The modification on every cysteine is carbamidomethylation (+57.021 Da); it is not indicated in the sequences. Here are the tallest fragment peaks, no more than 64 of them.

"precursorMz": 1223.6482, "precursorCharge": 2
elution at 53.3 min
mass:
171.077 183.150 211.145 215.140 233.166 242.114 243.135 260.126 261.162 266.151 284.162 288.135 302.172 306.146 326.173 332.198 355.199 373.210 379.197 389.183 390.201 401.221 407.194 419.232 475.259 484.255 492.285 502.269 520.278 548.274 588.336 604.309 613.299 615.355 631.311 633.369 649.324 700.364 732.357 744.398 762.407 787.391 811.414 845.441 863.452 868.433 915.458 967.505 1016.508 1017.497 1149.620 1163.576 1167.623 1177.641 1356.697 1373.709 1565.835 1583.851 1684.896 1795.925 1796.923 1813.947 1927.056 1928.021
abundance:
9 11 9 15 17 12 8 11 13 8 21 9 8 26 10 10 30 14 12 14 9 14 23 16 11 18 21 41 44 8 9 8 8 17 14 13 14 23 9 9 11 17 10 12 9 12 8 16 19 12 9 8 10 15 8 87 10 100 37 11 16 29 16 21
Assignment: LTSAFIETPIPLFTQSHGVSLST [99%]
Modifications: none
Formula: C112H176N26O35
Monoisotopic mass: 2445.2791 Da
Precursor error: +1.1 ppm
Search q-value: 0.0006
Observed mass: 2445.282 Da
Specificity: one end was not made by the enzyme
Order not fixed by the main ion series: L1-T2, P9-I10, P11-L12, H17-T23
Annotation:
183.150 → PI-CO internal
211.145 → PI internal
215.140 → b2
233.166 → FI-CO internal
242.114 → TSA-H2O internal
243.135 → IE internal
260.126 → TSA internal
261.162 → FI internal
284.162 → b3-H2O
288.135 → SAF-H2O internal
302.172 → b3
306.146 → SAF internal
332.198 → AFI internal
355.199 → b4-H2O
373.210 → b4
407.194 → TSAF internal
419.232 → SAFI internal
492.285 → a5
502.269 → b5-H2O
520.278 → b5
615.355 → b6-H2O
633.369 → b6
700.364 → y7
744.398 → b7-H2O
762.407 → b7
787.391 → y8
845.441 → b8-H2O
863.452 → b8
915.458 → y9
1016.508 → y10
1163.576 → y11
1356.697 → y13-NH3
1373.709 → y13
1565.835 → y15-H2O
1583.851 → y15
1684.896 → y16
1795.925 → y17-H2O
1796.923 → y17-NH3
1813.947 → y17

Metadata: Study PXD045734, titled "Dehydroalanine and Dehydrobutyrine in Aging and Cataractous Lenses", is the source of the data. Species: Homo sapiens. The study quantifies dehydroalanine and dehydrobutyrine modifications on human lens proteins as a function of donor age and age-related nuclear cataract. Lenses from donors of different age groups, with or without cataract, were dissected into regions and fractionated by solubility before label-free proteomics. Sample details: material: lens fiber cells; extract: urea-insoluble fraction; lens region: outer nucleus. Proteins were digested with trypsin. The fragmentation method was HCD, and the measurements were made on Q Exactive.